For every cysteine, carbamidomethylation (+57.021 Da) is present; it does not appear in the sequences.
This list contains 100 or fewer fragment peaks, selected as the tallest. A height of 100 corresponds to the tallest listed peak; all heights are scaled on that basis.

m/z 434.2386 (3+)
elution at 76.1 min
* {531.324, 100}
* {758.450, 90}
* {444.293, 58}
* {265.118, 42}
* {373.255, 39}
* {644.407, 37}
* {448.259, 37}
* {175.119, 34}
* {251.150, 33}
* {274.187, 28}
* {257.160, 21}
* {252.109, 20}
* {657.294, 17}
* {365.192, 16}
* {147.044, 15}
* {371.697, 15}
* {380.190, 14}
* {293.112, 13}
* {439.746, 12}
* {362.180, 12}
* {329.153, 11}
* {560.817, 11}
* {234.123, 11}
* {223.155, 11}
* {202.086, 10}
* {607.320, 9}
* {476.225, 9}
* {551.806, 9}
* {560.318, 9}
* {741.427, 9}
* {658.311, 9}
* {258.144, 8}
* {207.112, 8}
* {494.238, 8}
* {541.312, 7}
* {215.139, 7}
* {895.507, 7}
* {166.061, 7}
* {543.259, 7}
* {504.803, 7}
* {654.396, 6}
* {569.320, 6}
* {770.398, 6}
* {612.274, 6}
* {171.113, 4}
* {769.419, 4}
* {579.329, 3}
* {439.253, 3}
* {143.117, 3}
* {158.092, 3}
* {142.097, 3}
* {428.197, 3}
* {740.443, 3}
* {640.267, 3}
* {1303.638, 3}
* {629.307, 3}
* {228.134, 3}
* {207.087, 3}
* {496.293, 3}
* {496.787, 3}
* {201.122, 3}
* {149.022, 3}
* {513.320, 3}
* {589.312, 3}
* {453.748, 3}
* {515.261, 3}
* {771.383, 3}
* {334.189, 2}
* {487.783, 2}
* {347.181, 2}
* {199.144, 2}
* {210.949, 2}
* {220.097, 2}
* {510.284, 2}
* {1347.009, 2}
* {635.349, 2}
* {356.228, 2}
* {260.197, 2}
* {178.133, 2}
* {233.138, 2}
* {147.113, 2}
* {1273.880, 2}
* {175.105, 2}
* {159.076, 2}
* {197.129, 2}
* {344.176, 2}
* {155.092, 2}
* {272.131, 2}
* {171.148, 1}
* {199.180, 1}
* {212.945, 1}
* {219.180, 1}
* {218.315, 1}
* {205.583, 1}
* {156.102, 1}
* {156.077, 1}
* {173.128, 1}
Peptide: YELHNLSAVVR (99%)
PTMs: none
Precursor error: +0.3 ppm
Backbone bonds with an ion: 10 of 10
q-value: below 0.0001
Taxon: Bdellovibrio bacteriovorus
Neutral mass: 1299.694 Da
Stretches of unproven order: none
Fragment ions:
internal AV-CO	143.117
y1-NH3	158.092
internal SA	159.076
internal AV	171.113
internal VV-CO	171.148
internal LS-CO	173.128
y1	175.119
internal VV	199.144
internal LS	201.122
internal LH-CO	223.155
internal NL	228.134
internal LH	251.150
internal HN	252.109
y2-NH3	257.160
internal SAV	258.144
a2	265.118
b4++	272.131
y2	274.187
b2	293.112
b5++	329.153
y3-NH3	356.228
internal ELH-H2O	362.180
internal LHN	365.192
y3	373.255
internal ELH	380.190
y8-H2O++	439.253
y8-NH3++	439.746
y4	444.293
y8++	448.259
internal ELHN	494.238
y9++	504.803
a4	515.261
y5	531.324
b4	543.259
y10-H2O++	560.318
y10-H2O++ 13C	560.817
y10++	569.320
a5	629.307
b5-NH3	640.267
y6	644.407
b5	657.294
y7-H2O	740.443
y7-NH3	741.427
y7	758.450
y8	895.507

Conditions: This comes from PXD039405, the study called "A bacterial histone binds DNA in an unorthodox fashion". Sample conditions: organism: Bdellovibrio bacteriovorus; material: cells; extract: whole cell extract; method: Q Exactive, HCD, 120 min gradient. The digesting enzyme was trypsin. Ions fragmented via HCD.